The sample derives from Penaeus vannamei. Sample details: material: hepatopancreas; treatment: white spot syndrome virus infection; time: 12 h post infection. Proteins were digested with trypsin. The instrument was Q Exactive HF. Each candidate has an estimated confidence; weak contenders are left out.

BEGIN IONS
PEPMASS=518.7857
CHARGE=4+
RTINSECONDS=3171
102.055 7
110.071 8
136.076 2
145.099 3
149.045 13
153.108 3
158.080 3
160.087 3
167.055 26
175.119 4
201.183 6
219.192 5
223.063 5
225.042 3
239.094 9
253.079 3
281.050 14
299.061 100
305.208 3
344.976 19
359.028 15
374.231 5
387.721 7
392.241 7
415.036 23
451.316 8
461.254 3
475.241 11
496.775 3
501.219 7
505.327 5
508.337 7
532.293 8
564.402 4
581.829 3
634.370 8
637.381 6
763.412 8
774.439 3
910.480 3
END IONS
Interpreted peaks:
- y7(2+), 532.293
- b4, 763.412
- imm. H, 110.071
- b3, 634.370
- y1, 451.316
- y2, 508.337
- y4(2+), 387.721
- imm. E, 102.055
- b1, 392.241
- y3, 637.381
- b2, 505.327
- y4, 774.439
- y6(2+), 496.775
- b5, 910.480
- y8(2+), 581.829
- y5(2+), 461.254
Peptide: (itraq8)-SLEEFVAAFHEGK(itraq8) (0.99)
PTMs: an iTRAQ 8-plex tag on the N-terminus and an iTRAQ 8-plex tag on K13 | Share of listed intensity explained: 25% | Cleavages seen: 12 of 12 | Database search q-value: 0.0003